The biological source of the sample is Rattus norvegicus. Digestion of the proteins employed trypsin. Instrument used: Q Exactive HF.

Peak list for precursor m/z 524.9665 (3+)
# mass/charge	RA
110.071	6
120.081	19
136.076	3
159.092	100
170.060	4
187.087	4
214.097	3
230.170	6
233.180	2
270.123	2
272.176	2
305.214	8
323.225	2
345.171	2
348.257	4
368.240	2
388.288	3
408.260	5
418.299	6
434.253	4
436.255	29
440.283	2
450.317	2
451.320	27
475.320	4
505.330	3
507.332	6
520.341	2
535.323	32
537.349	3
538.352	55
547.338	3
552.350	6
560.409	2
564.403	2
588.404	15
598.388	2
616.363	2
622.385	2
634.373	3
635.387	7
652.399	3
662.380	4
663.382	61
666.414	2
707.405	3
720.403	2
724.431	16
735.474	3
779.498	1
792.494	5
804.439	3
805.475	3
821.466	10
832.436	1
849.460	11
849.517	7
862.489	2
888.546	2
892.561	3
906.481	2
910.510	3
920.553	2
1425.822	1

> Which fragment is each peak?
y1 +K(+304.21) (451.320) | y2 +S (538.352) | y3 +W (724.431) | y4 +W (910.510) | b1 +(+304.21)-M (436.255) | b2 +V (535.323) | b3 +Q (663.382) | b4 +W (849.460) | y2-H2O (520.341) | y3-NH3 (707.405) | b4-NH3 (832.436) | a1 (408.260) | a2 (507.332) | a3 (635.387) | a4 (821.466) | imm. W (159.092) | intact tag (305.214)

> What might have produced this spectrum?
(+304.21)-MVQWWSK(+304.21) (very high, 99%)

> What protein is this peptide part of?
7-methylguanosine phosphate-specific 5'-nucleotidase (Nt5c3b, Q6AYP7), residues 102 to 108 (not unique: other genes encoding it, 1).

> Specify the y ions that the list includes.
y1, y2, y3 and y4.

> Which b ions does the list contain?
b1, b2, b3 and b4.